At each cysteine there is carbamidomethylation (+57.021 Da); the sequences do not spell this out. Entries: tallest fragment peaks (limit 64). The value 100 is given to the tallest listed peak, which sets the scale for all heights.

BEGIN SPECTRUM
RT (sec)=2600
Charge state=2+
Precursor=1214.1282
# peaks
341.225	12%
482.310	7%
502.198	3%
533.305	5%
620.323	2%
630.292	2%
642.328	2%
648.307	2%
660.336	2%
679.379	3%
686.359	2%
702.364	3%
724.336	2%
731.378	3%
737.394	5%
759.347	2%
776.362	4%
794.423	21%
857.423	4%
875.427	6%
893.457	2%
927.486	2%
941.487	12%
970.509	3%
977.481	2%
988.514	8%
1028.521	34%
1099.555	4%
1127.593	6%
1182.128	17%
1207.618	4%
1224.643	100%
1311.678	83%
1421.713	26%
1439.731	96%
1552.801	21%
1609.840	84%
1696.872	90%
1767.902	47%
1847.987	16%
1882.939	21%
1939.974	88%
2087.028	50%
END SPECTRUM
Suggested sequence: VLQFGDASGIQSPVSFGGFGSLTR
Certainty: 99%
Modified residues: none
Formula: C109H167N29O34
Monoisotopic mass: 2426.2230 Da
Explained intensity: 92%
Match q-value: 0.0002
Precursor neutral mass: 2426.242 Da
Fragment ions: 341.225 -> b3; 533.305 -> y5; 642.328 -> b6-H2O; 660.336 -> b6; 731.378 -> b7; 737.394 -> y7; 794.423 -> y8; 857.423 -> b9-H2O; 875.427 -> b9; 941.487 -> y9; 970.509 -> b10-H2O; 988.514 -> b10; 1028.521 -> y10; 1099.555 -> b11-NH3; 1127.593 -> y11; 1207.618 -> y12-NH3; 1224.643 -> y12; 1311.678 -> y13; 1421.713 -> y14-H2O; 1439.731 -> y14; 1552.801 -> y15; 1609.840 -> y16; 1696.872 -> y17; 1767.902 -> y18; 1882.939 -> y19; 1939.974 -> y20; 2087.028 -> y21

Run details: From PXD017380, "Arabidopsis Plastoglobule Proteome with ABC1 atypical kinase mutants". The sample derives from Arabidopsis thaliana. Conditions of this sample: strain: Col-0; time: 2.5 weeks growth; medium: soil, 16 hour photoperiod. Protease used: trypsin. Instrument used: Q Exactive.